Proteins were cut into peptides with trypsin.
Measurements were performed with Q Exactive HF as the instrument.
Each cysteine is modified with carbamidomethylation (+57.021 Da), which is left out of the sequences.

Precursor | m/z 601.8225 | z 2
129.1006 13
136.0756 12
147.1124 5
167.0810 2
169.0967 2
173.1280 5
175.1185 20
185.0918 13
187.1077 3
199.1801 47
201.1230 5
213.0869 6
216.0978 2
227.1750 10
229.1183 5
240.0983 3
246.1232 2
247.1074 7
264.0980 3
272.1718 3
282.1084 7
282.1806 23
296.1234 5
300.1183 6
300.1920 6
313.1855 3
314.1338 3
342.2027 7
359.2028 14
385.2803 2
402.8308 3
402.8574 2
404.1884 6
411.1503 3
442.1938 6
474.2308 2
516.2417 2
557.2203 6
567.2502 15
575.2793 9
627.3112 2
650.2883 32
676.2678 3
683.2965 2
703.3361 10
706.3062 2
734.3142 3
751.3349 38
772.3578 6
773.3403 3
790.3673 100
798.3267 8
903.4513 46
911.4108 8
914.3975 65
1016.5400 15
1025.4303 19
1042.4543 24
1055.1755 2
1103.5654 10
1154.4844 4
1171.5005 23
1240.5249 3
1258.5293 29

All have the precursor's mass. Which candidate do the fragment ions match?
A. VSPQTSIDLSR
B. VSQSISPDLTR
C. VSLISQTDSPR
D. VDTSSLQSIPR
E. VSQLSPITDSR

The answer is VSLISQTDSPR, option C. The counts of b and y ions that match are 4 for A, 4 for B, 12 for C, 3 for D and 4 for E.

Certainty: 0.99
Explained peaks: 175.1185 [y1] | 272.1718 [y2] | 359.2028 [y3] | 474.2308 [y4] | 575.2793 [y5] | 703.3361 [y6] | 790.3673 [y7] | 903.4513 [y8] | 1016.5400 [y9] | 1103.5654 [y10] | 187.1077 [b2] | 300.1920 [b3] | 772.3578 [y7-H2O] | 773.3403 [y7-NH3] | 169.0967 [b2-H2O] | 282.1806 [b3-H2O] | 282.1084 [int DSP-H2O] | 300.1183 [int DSP]